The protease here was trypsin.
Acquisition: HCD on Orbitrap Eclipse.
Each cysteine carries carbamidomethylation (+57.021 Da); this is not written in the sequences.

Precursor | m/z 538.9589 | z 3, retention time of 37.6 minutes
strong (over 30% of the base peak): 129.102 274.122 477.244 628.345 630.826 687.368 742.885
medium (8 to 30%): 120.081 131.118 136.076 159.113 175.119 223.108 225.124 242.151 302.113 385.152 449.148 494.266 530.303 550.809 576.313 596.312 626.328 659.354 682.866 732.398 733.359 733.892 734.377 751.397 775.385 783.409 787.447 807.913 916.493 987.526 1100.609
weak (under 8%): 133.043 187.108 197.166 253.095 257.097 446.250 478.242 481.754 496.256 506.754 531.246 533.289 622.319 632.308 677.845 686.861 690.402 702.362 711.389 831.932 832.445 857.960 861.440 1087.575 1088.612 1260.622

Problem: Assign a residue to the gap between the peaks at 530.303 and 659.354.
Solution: Here the gap is 129.051, a match for glutamate (E) with its residue mass of 129.043.

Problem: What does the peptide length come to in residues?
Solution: Length: 13 residues.

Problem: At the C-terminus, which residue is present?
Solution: R (arginine).

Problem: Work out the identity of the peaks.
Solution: y1+ = 175.119 | y4+ = 530.303 | y5+ = 659.354 | y6+ = 787.447 | y7+ = 916.493 | y8+ = 987.526 | y8++ = 494.266 | y9+ = 1100.609 | y9++ = 550.809 | y10++ = 630.826 | y11++ = 687.368 | y12++ = 751.397 | b2+ = 242.151 | b5+ = 628.345 | y10-NH3++ = 622.319 | y12-NH3++ = 742.885 | b2-NH3+ = 225.124 | prec-NH3+++ = 533.289 | internal-LC = 274.122 | imm(C(cam)) = 133.043

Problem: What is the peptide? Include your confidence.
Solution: LQLCLAEKENLQR (confidence 0.99)